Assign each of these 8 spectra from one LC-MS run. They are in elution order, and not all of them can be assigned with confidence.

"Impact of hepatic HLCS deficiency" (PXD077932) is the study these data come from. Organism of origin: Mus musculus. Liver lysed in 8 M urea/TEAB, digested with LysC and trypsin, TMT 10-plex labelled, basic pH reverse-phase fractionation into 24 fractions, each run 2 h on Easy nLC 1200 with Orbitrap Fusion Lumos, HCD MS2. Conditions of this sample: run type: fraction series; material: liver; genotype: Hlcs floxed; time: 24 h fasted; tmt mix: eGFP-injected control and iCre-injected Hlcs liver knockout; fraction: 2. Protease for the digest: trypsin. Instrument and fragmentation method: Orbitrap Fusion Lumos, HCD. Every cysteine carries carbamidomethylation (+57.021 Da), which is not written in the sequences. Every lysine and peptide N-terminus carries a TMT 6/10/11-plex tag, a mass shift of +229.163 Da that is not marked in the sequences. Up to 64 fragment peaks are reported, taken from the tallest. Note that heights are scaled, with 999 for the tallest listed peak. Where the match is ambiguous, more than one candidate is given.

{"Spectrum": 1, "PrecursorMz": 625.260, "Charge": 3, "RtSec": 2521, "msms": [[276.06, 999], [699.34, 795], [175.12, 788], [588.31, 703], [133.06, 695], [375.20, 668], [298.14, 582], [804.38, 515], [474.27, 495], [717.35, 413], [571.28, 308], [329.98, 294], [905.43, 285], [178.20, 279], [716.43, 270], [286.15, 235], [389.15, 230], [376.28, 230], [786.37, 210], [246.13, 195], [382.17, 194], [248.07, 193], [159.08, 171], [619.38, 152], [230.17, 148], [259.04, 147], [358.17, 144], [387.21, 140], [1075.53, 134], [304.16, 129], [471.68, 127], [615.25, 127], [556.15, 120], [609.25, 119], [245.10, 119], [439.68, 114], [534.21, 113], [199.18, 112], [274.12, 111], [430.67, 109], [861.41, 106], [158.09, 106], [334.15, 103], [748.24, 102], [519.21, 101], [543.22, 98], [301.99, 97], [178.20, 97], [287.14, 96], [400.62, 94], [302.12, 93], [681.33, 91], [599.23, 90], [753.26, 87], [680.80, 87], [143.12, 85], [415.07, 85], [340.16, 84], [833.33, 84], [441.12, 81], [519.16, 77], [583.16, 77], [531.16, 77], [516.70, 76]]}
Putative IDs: no confident match

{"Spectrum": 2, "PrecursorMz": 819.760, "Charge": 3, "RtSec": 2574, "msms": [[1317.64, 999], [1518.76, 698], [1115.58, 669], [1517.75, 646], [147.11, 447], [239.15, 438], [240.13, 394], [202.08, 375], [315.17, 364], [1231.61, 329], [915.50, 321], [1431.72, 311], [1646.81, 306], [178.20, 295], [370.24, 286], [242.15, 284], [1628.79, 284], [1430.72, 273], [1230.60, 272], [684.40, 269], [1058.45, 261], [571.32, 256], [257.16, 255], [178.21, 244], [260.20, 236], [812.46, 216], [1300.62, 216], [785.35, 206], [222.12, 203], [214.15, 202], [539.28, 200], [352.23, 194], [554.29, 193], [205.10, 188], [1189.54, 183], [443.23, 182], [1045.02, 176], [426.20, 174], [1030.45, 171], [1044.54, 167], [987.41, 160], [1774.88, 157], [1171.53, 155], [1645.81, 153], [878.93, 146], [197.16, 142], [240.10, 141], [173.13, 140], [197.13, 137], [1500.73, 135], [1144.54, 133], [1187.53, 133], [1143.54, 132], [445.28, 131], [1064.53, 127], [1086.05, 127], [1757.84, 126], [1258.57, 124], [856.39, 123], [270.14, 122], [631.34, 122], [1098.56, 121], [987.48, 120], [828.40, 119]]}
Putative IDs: none found

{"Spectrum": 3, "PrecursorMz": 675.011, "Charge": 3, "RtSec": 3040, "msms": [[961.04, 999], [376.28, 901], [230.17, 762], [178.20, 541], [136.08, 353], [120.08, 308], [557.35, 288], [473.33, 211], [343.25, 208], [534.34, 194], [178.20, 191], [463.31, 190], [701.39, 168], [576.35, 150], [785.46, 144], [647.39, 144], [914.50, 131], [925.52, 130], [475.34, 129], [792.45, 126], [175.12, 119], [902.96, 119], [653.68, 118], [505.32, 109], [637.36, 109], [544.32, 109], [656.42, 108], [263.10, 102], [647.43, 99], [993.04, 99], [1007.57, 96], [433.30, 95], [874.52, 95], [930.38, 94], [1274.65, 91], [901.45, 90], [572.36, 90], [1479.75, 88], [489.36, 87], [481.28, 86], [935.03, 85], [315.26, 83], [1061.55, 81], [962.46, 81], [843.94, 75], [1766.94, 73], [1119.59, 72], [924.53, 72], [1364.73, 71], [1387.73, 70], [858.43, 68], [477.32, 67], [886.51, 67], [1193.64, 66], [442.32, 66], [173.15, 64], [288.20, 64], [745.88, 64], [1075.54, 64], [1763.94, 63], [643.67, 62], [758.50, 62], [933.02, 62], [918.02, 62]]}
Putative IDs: no confident match

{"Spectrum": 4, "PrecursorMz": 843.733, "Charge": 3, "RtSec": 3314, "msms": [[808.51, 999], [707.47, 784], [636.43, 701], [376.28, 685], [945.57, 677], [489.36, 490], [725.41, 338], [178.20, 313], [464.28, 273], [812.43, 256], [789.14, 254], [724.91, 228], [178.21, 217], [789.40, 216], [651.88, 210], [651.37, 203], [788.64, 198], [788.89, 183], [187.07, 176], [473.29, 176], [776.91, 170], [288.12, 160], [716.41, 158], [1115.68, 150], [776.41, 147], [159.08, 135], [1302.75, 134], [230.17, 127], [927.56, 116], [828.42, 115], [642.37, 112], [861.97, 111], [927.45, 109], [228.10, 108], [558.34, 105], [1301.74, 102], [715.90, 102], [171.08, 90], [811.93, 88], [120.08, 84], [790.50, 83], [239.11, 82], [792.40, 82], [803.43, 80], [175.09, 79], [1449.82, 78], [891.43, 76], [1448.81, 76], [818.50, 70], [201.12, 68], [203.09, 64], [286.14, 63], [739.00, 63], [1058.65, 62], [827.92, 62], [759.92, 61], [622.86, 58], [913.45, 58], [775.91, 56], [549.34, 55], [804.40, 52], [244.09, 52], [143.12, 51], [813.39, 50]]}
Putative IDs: none found

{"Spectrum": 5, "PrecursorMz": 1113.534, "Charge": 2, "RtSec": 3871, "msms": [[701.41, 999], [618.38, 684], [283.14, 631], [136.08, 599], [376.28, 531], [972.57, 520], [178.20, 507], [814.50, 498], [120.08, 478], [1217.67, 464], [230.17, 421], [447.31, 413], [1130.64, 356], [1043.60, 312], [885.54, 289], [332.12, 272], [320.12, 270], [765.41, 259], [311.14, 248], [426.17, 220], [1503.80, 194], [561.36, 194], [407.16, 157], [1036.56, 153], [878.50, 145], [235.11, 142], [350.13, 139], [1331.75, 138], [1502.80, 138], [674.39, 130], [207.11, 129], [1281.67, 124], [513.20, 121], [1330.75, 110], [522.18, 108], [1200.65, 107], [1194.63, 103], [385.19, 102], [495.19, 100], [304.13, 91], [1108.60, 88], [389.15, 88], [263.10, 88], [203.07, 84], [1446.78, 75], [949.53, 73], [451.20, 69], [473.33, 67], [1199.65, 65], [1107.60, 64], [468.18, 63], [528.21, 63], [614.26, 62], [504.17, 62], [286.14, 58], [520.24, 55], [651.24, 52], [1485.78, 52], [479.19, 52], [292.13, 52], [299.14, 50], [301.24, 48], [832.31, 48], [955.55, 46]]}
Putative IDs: none found

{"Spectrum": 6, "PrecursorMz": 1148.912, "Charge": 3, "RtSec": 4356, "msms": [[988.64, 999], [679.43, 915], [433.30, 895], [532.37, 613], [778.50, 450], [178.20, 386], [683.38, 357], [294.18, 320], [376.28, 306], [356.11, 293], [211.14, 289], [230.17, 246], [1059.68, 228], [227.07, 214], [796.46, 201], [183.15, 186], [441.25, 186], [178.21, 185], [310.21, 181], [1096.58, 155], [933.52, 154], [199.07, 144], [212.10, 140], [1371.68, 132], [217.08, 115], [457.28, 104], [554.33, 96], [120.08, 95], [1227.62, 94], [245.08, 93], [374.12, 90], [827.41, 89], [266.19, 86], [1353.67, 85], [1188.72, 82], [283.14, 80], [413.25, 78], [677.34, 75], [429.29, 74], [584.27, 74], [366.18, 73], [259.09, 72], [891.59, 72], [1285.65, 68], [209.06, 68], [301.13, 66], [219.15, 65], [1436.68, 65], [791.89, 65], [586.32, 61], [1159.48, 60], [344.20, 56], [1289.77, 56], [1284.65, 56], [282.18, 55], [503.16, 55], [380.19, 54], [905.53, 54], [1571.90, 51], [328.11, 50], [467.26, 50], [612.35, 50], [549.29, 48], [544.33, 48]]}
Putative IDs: unassigned

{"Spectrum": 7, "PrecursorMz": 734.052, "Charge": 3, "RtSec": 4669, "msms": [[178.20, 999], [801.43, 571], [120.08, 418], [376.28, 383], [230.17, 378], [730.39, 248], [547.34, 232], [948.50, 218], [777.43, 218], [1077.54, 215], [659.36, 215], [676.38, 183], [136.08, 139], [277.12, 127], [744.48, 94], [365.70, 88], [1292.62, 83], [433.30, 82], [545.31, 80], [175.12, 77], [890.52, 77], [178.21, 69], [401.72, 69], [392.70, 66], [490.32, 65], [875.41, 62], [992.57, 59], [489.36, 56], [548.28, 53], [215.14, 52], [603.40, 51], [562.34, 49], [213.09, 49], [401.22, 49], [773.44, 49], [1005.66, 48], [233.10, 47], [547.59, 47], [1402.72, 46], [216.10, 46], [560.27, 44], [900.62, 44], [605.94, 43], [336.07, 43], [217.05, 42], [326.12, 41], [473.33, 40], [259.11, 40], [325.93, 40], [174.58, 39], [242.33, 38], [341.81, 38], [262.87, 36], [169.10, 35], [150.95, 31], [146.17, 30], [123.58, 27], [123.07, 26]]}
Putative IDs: not identified

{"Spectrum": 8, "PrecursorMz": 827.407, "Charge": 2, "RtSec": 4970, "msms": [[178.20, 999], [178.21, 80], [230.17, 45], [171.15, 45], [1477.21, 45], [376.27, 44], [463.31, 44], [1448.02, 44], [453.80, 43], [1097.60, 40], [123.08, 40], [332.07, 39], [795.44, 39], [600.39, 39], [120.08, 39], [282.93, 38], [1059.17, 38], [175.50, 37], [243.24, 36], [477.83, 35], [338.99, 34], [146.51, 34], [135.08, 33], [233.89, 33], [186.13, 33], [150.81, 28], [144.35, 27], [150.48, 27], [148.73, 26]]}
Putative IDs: no peptide assigned